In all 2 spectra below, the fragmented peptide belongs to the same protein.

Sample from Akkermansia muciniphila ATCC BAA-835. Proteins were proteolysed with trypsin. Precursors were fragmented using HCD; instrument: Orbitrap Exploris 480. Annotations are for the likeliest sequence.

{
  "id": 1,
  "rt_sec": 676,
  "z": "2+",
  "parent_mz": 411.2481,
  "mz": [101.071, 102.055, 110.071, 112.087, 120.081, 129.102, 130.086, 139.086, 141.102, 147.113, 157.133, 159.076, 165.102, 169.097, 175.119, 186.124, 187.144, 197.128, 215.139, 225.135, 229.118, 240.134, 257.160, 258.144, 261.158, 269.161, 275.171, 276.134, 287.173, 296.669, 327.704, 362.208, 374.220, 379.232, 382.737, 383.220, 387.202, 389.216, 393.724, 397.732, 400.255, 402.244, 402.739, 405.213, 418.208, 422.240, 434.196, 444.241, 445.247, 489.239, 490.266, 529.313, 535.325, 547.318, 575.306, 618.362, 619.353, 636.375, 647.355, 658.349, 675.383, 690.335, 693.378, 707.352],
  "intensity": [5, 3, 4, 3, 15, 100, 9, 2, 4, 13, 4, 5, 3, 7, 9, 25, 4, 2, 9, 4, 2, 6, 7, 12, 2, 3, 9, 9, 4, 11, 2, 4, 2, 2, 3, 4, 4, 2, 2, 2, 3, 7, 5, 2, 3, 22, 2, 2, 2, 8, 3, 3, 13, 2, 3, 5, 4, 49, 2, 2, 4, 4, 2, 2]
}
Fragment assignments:
147.113 → y(1)
275.171 → y(2)
422.240 → y(3)
535.325 → y(4)
636.375 → y(5)
382.737 → y(6) 2+
186.124 → b(2)
287.173 → b(3)
400.255 → b(4)
547.318 → b(5)
675.383 → b(6)
129.102 → y(1)-H2O
130.086 → y(1)-NH3
257.160 → y(2)-H2O
258.144 → y(2)-NH3
405.213 → y(3)-NH3
618.362 → y(5)-H2O
374.220 → y(6)-NH3 2+
169.097 → b(2)-NH3
269.161 → b(3)-H2O
529.313 → b(5)-H2O
658.349 → b(6)-NH3
402.244 → parent-H2O 2+
187.144 → internal TL-CO
197.128 → internal TL-H2O
215.139 → internal TL
261.158 → internal LF
276.134 → internal FQ
362.208 → internal TLF
389.216 → internal LFQ
490.266 → internal TLFQ
101.071 → imm. Q
120.081 → imm. F
Proposed peptide: GKTLFQK
Confidence in the match: 99%

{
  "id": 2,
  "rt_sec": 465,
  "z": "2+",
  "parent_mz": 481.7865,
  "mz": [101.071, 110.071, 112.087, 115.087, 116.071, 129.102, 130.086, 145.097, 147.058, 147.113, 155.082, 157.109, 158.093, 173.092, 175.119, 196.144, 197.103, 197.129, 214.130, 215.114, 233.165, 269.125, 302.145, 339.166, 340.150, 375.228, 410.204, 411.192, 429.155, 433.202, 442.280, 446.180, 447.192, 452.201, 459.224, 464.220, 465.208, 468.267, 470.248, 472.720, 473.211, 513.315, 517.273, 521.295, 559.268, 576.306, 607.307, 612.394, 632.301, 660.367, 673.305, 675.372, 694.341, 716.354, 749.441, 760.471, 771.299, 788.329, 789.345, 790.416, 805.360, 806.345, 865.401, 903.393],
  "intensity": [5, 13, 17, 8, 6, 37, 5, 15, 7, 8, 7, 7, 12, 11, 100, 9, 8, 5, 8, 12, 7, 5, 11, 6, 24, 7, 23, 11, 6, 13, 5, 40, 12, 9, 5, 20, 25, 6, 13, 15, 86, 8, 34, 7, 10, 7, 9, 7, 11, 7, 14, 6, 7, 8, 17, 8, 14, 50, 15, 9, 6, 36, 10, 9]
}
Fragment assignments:
175.119 → y(1)
442.280 → y(4)
513.315 → y(5)
612.394 → y(6)
749.441 → y(7)
375.228 → y(7) 2+
214.130 → b(2)
521.295 → b(5)
675.372 → b(7)
157.109 → y(1)-H2O
158.093 → y(1)-NH3
197.103 → b(2)-NH3
110.071 → imm. H
112.087 → imm. R-NH3
Proposed peptide: GRHVAPGIR
Confidence in the match: 99%

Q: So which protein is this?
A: 3-isopropylmalate dehydratase large subunit (leuC, B2UPW8).

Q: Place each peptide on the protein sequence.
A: GKTLFQK (2-8), GRHVAPGIR (364-372).

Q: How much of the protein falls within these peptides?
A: Of 470 residues, they cover 16 (3%).